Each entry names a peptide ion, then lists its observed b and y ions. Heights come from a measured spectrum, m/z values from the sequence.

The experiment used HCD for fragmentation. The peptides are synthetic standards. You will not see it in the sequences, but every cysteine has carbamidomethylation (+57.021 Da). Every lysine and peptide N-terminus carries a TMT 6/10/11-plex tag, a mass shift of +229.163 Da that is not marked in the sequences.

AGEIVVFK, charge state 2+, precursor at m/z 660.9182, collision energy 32
301.21 / 40 (b1)
358.23 / 13 (b2)
376.28 / 59 (y1)
487.27 / 98 (b3)
523.34 / 74 (y2)
600.36 / 75 (b4)
622.41 / 75 (y3)
699.42 / 100 (b5)
721.48 / 66 (y4)
798.49 / 81 (b6)
834.57 / 52 (y5)
945.56 / 35 (b7)
1020.63 / 48 (y7)

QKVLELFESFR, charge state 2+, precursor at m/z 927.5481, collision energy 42
175.12 / 66 (y1)
322.19 / 11 (y2)
358.23 / 33 (b1)
409.22 / 56 (y3)
528.84 / 100 (b5++)
538.26 / 10 (y4)
585.39 / 55 (b6++)
658.92 / 18 (b7++)
685.33 / 4 (y5)
715.49 / 36 (b2)
723.44 / 18 (b8++)
766.96 / 6 (b9++)
798.41 / 32 (y6)
814.56 / 21 (b3)
1040.54 / 11 (y8)
1056.68 / 23 (b5)
1139.61 / 10 (y9)
1169.77 / 8 (b6)

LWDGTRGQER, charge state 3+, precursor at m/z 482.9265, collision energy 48
175.12 / 100 (y1)
304.16 / 13 (y2)
323.17 / 5 (y5++)
343.25 / 77 (b1)
373.70 / 2 (y6++)
402.21 / 51 (y7++)
432.22 / 8 (y3)
459.72 / 2 (y8++)
479.77 / 3 (b6++)
489.24 / 59 (y4)
529.33 / 13 (b2)
552.76 / 3 (y9++)
644.36 / 23 (b3)
701.38 / 7 (b4)
802.43 / 1 (b5)
803.41 / 1 (y7)

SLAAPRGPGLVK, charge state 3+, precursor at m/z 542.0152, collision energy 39
317.20 / 33 (b1)
371.75 / 12 (y5++)
376.28 / 78 (y1)
400.27 / 3 (y6++)
413.26 / 45 (b6++)
430.29 / 29 (b2)
441.77 / 11 (b7++)
475.34 / 58 (y2)
478.32 / 2 (y7++)
501.32 / 73 (b3)
526.84 / 16 (y8++)
562.36 / 12 (y9++)
572.36 / 100 (b4)
575.35 / 14 (b10++)
588.43 / 14 (y3)
597.88 / 26 (y10++)
624.88 / 12 (b11++)
645.45 / 28 (y4)
654.42 / 23 (y11++)
669.41 / 2 (b5)
742.50 / 24 (y5)
799.52 / 35 (y6)
825.51 / 2 (b6)
1052.68 / 3 (y8)

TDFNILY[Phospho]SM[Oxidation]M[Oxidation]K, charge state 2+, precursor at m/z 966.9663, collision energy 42
331.22 / 21 (b1)
376.28 / 38 (y1)
446.24 / 100 (b2)
523.31 / 3 (y2)
593.31 / 24 (b3)
707.36 / 83 (b4)
820.44 / 48 (b5)
933.52 / 28 (b6)
1176.55 / 6 (b7)
1263.59 / 2 (b8)

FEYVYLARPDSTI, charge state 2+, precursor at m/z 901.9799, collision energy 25
377.24 / 9 (b1)
506.28 / 17 (b2)
532.26 / 8 (y5)
636.35 / 20 (b8++)
669.34 / 6 (b3)
688.36 / 3 (y6)
742.39 / 100 (b10++)
759.40 / 5 (y7)
768.41 / 10 (b4)
785.91 / 8 (b11++)
836.43 / 9 (b12++)
872.48 / 6 (y8)
931.48 / 4 (b5)
1035.55 / 8 (y9)
1044.56 / 3 (b6)
1115.60 / 3 (b7)
1134.62 / 4 (y10)
1297.68 / 5 (y11)
1426.72 / 4 (y12)

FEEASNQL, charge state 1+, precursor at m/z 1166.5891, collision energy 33
260.16 / 2 (y2)
377.24 / 35 (b1)
506.28 / 58 (b2)
635.32 / 100 (b3)
706.36 / 67 (b4)
793.39 / 47 (b5)
907.44 / 45 (b6)
1035.49 / 35 (b7)

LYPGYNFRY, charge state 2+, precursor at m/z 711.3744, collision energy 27
182.08 / 1 (y1)
343.25 / 50 (b1)
458.72 / 2 (y7++)
485.25 / 2 (y3)
506.32 / 66 (b2)
540.25 / 4 (y8++)
599.29 / 2 (y4)
620.84 / 40 (b8++)
660.39 / 9 (b4)
762.36 / 2 (y5)
819.38 / 4 (y6)
823.46 / 15 (b5)
916.43 / 100 (y7)
937.50 / 25 (b6)
1079.49 / 67 (y8)
1084.57 / 10 (b7)

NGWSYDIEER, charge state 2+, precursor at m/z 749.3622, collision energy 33
175.12 / 65 (y1)
304.16 / 93 (y2)
344.21 / 28 (b1)
401.23 / 17 (b2)
433.20 / 6 (y3)
546.29 / 100 (y4)
587.31 / 22 (b3)
661.32 / 6 (y5)
674.35 / 19 (b4)
824.38 / 4 (y6)
837.41 / 9 (b5)
911.41 / 12 (y7)
952.44 / 94 (b6)
1065.52 / 15 (b7)
1097.49 / 5 (y8)
1154.51 / 14 (y9)
1194.56 / 31 (b8)
1323.61 / 17 (b9)

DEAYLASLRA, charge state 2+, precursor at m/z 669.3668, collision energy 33
246.16 / 11 (y2)
345.20 / 54 (b1)
359.24 / 8 (y3)
474.24 / 43 (b2)
517.31 / 15 (y5)
545.28 / 41 (b3)
624.84 / 55 (b9++)
630.39 / 14 (y6)
708.34 / 100 (b4)
793.46 / 26 (y7)
821.42 / 53 (b5)
864.49 / 34 (y8)
892.46 / 35 (b6)
979.49 / 28 (b7)
993.54 / 36 (y9)
1092.58 / 6 (b8)

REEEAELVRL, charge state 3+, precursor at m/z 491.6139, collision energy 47
132.10 / 11 (y1)
193.64 / 24 (b1++)
258.16 / 16 (b2++)
288.20 / 13 (y2)
322.68 / 23 (b3++)
386.27 / 8 (b1)
387.20 / 50 (b4++)
387.27 / 53 (y3)
422.72 / 39 (b5++)
487.24 / 100 (b6++)
500.36 / 24 (y4)
515.31 / 4 (b2)
543.79 / 14 (b7++)
544.29 / 3 (y9++)
593.32 / 6 (b8++)
629.40 / 13 (y5)
644.36 / 4 (b3)
700.44 / 10 (y6)
773.40 / 13 (b4)
829.48 / 6 (y7)
844.44 / 7 (b5)
958.52 / 3 (y8)
973.48 / 24 (b6)
1087.56 / 3 (y9)

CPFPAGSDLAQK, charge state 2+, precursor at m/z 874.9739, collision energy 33
376.28 / 22 (y1)
390.20 / 100 (b1)
487.25 / 5 (b2)
504.33 / 17 (y2)
558.32 / 20 (y9++)
575.37 / 13 (y3)
631.85 / 3 (y10++)
634.32 / 35 (b3)
680.38 / 8 (y11++)
688.46 / 25 (y4)
802.41 / 6 (b5)
803.48 / 4 (y5)
859.43 / 2 (b6)
890.51 / 4 (y6)
946.47 / 1 (b7)
947.54 / 9 (y7)
1018.57 / 3 (y8)
1061.49 / 11 (b8)
1115.63 / 28 (y9)
1174.58 / 3 (b9)
1245.61 / 3 (b10)
1262.69 / 3 (y10)
1359.75 / 25 (y11)
1373.67 / 3 (b11)

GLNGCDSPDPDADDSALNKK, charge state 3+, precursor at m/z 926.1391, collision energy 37
287.19 / 12 (b1)
367.27 / 4 (y2++)
376.28 / 31 (y1)
400.28 / 20 (b2)
424.29 / 6 (y3++)
480.83 / 12 (y4++)
514.32 / 22 (b3)
516.35 / 7 (y5++)
559.87 / 72 (y6++)
571.34 / 7 (b4)
617.38 / 48 (y7++)
674.90 / 6 (y8++)
710.41 / 40 (y9++)
731.37 / 14 (b5)
733.53 / 8 (y2)
816.45 / 100 (y11++)
846.40 / 77 (b6)
847.58 / 16 (y3)
922.49 / 8 (y13++)
933.43 / 29 (b7)
960.66 / 11 (y4)
966.01 / 12 (y14++)
1118.73 / 10 (y6)
1145.51 / 67 (b9)
1357.59 / 7 (b11)